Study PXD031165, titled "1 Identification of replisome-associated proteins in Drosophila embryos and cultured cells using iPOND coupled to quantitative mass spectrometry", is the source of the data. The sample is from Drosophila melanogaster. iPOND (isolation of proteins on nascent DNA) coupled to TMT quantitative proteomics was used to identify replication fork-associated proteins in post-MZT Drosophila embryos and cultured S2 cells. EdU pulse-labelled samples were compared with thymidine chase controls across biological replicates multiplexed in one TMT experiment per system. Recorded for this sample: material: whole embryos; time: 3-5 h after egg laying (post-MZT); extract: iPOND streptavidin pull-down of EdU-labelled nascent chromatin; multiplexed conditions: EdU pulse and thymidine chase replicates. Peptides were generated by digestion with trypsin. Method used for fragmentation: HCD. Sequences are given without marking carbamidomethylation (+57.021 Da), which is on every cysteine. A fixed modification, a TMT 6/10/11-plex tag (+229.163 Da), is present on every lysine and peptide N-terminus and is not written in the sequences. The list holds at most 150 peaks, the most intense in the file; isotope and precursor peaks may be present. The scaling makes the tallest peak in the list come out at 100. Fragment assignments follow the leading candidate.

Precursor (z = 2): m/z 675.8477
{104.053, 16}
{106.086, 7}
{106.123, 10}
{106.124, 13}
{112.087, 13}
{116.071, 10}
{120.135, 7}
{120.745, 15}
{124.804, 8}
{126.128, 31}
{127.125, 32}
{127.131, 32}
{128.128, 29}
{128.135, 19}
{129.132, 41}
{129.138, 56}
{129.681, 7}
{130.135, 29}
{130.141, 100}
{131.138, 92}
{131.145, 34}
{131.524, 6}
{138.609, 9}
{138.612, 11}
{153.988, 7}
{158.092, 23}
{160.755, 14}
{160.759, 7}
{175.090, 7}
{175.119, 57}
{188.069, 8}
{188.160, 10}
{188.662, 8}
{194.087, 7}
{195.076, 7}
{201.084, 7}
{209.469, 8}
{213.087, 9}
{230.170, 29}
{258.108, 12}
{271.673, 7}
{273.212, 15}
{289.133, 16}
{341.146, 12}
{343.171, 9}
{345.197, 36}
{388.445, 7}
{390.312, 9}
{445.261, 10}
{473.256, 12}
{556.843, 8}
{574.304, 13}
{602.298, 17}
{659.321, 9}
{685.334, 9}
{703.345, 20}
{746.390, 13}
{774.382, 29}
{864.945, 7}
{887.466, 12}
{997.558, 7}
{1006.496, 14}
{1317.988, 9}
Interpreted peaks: 130.141 (tag reporter) | 131.138 (tag reporter) | 175.119 (y1) | 129.138 (tag reporter) | 129.132 (tag reporter) | 345.197 (b1) | 131.145 (tag reporter) | 127.125 (tag reporter) | 127.131 (tag reporter) | 126.128 (tag reporter) | 230.170 (tag ion) | 128.128 (tag reporter) | 130.135 (tag reporter) | 774.382 (b5) | 158.092 (y1-NH3) | 703.345 (b4) | 128.135 (tag reporter) | 602.298 (b3) | 289.133 (y2-NH3) | 104.053 (M immonium) | 1006.496 (y9) | 574.304 (a3) | 112.087 (R-NH3 immonium) | 746.390 (a5) | 258.108 (int QE) | 887.466 (b6) | 473.256 (b2) | 445.261 (a2) | 685.334 (b4-H2O)
Ranked matches:
#1 DQETALSAMR - 99%
Modified residues: only the fixed ones | Chemical formula: C52[13C]4H96N15[15N]O20S | Precursor error: -0.3 ppm | Bond coverage: 7 of 9 | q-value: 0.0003 | Source protein: RE27227p (CstF64, Q86NL1) | Position in protein: 66-75 | Protein's organism: Drosophila melanogaster | Neutral mass: 1349.681 Da | Residues the ladder does not order: S7-M9